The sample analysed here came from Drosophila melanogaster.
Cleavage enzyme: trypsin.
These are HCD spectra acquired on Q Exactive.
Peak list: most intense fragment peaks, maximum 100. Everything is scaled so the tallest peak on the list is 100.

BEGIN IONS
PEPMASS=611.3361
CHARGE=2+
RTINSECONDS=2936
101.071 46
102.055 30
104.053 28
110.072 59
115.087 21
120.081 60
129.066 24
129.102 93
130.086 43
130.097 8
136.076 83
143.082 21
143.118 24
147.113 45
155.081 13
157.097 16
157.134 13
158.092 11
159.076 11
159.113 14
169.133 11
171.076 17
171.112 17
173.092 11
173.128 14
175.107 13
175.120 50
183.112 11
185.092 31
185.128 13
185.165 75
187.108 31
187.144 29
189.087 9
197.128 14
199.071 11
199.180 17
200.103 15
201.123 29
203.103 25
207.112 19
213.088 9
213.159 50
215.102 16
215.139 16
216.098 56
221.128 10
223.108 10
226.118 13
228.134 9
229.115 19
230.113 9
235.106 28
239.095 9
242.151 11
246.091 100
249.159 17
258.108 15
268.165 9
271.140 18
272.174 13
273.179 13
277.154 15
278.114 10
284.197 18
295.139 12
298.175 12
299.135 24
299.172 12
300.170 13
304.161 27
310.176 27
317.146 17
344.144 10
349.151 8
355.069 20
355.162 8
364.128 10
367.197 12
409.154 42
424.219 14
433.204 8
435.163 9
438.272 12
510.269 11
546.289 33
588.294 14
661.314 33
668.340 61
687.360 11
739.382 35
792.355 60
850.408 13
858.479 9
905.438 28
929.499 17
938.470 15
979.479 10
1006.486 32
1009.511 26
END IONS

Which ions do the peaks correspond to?
147.113 → y1
310.176 → y2
367.197 → y3
424.219 → y4
668.340 → y6
739.382 → y7
938.470 → y9
1009.511 → y10
213.159 → b2
284.197 → b3
129.102 → y1-18
130.086 → y1-17
850.408 → y8-17
185.165 → a2
271.140 → internal AAQ
278.114 → internal GGY
101.071 → imm Q
120.081 → imm F
136.076 → imm Y

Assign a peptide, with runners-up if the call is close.
- VLAAQAPFGGYK, 0.99

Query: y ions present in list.
y1, y2, y3, y4, y6, y7, y9 and y10.

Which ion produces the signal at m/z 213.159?
m/z 213.159, ion b2, the first 2 residues (VL), charge 1+.